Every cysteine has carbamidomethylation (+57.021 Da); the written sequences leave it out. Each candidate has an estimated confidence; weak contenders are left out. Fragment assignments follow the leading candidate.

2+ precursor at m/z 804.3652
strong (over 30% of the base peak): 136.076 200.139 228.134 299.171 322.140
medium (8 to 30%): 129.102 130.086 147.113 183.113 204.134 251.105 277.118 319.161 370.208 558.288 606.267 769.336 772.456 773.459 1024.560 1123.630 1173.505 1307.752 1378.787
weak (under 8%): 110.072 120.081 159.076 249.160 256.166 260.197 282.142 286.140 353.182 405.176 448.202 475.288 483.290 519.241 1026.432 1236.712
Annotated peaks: y1 +K 147.113, y2 +G 204.134, y3 +D 319.161, y4 +E 448.202, y5 +A 519.241, y6 +S 606.267, y7 +Y 769.336, y9 +EQ 1026.432, y10 +F 1173.505, b2 +TG 159.076, b3 +Y 322.140, y1-H2O 129.102, y1-NH3 130.086, internal YS 251.105, internal FE 277.118, internal FEQ 405.176, Imm-F 120.081, Imm-Y 136.076
Peptide candidates: {"TGYLFEQYSAEDGK": "99%"}
Elemental formula: C72H102N16O26
Calculated mass: 1606.7151 Da
Mass error: +0.5 ppm
Cleavages seen: 11 of 13

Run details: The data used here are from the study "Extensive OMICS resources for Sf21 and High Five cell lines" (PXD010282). Species in the dataset: Spodoptera frugiperda and Trichoplusia ni. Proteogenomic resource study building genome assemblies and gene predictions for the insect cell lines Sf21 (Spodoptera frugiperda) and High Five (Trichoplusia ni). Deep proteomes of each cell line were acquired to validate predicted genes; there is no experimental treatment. The sample: strain: Sf21; material: cells; extract: tryptic peptides, high pH reversed-phase prefractionated; method: MaxQuant Andromeda peak list, HCD FTMS. Proteins were subjected to digestion with trypsin. The software merged each recognised isotope cluster into one peak at charge 1.